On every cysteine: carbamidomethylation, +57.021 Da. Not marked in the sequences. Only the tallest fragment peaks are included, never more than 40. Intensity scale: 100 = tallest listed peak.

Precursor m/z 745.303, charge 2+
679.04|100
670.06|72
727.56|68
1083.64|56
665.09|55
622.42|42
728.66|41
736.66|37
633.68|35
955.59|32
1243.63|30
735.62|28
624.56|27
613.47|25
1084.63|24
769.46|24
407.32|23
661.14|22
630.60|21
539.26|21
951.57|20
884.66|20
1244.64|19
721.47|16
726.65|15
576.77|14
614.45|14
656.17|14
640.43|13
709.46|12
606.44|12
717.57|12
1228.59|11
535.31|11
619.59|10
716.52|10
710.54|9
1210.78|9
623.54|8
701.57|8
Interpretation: KCSYTEDAQCID
Confidence in the match: very high, 99%
Mods: only the fixed ones
Elemental formula: C59H92N16O25S2
Calculated monoisotopic mass: 1488.5861 Da
Matched intensity: 48%
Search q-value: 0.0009
Source protein: Beta-2-glycoprotein 1 (APOH, P02749)
Position in protein: 306-317
Taxon: Homo sapiens
Precursor neutral mass: 1488.591 Da
Cleavage: one end was not made by the enzyme
Residues the ladder does not order: K1-Y4
Peak identities: 407.32 y(3), 535.31 y(4), 539.26 b(4), 606.44 y(5), 622.42 b(5)-H2O or b(10)++, 640.43 b(5), 679.04 b(11)++, 721.47 y(6), 736.66 p-H2O++, 769.46 b(6), 884.66 b(7), 951.57 y(8), 955.59 b(8), 1083.64 b(9), 1084.63 b(9) iso1, 1243.63 b(10), 1244.64 b(10) iso1

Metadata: The origin of the sample is Homo sapiens. The digest was prepared with trypsin. MS2 fragmentation method: CID. The fragment scans are low resolution (about ±0.5 m/z).